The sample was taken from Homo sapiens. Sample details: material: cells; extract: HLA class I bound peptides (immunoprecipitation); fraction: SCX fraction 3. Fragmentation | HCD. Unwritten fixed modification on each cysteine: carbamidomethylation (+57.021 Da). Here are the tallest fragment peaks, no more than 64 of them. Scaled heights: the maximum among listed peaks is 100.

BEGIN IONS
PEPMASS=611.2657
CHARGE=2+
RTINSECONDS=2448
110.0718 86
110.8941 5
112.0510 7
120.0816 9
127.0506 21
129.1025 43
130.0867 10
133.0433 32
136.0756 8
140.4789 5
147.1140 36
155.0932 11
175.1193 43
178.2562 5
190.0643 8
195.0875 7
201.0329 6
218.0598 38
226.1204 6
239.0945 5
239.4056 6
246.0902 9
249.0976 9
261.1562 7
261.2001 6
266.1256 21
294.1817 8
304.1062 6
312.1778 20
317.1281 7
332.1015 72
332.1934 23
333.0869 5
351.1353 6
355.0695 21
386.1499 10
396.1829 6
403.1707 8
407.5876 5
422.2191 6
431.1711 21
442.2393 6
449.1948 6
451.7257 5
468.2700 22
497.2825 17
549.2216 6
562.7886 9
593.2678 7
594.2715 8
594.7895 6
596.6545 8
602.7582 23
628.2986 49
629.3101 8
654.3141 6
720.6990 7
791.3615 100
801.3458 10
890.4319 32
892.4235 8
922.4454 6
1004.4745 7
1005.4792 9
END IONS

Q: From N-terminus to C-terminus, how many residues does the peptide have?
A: It contains 10 residues.

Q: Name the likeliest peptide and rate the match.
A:
1) CGNVYCGVHR, 0.99

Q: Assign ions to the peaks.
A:
m/z 175.1193: y1
m/z 312.1778: y2
m/z 468.2700: y4
m/z 628.2986: y5
m/z 791.3615: y6
m/z 396.1829: y6++
m/z 890.4319: y7
m/z 1004.4745: y8
m/z 218.0598: b2
m/z 332.1015: b3
m/z 431.1711: b4
m/z 133.0433: a1
m/z 190.0643: a2
m/z 304.1062: a3
m/z 602.7582: p-NH3++
m/z 317.1281: internal CGV
m/z 110.0718: H immonium
m/z 136.0756: Y immonium
m/z 1005.4792: y8 isotope

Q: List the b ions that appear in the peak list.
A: b2, b3 and b4.